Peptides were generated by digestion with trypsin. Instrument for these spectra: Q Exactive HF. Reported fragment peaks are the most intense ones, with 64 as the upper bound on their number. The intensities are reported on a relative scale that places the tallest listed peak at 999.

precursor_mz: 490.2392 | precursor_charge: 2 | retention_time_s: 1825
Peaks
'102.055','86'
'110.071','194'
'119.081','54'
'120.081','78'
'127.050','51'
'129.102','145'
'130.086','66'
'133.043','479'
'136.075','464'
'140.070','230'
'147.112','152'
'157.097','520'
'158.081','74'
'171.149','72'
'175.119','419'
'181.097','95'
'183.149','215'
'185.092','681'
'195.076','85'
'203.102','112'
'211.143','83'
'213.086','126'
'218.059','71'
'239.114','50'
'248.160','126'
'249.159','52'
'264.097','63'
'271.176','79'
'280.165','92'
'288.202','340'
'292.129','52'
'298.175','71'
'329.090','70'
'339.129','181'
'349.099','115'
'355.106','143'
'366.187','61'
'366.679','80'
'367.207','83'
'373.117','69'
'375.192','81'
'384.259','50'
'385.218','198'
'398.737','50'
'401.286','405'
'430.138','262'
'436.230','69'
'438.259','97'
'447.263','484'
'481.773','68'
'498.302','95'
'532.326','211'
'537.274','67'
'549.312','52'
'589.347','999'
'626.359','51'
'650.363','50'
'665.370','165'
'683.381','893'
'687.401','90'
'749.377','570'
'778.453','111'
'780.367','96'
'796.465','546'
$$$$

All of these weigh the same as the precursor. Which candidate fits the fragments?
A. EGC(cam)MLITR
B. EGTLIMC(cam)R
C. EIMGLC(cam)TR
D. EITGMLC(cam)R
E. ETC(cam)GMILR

Candidate E: ETC(cam)GMILR.

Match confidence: 99%
Matched peaks: a(1) 102.06, imm. C(cam) 133.04, y(1) 175.12, a(2) 203.10, b(2)-H2O 213.09, y(2)-NH3 271.18, y(2) 288.20, internal C(cam)GM 349.10, y(6)-NH3²⁺ 366.68, b(3)-H2O 373.12, y(6)²⁺ 375.19, y(3)-NH3 384.26, y(3) 401.29, b(4)-H2O 430.14, y(4) 532.33, y(5) 589.35, y(6) 749.38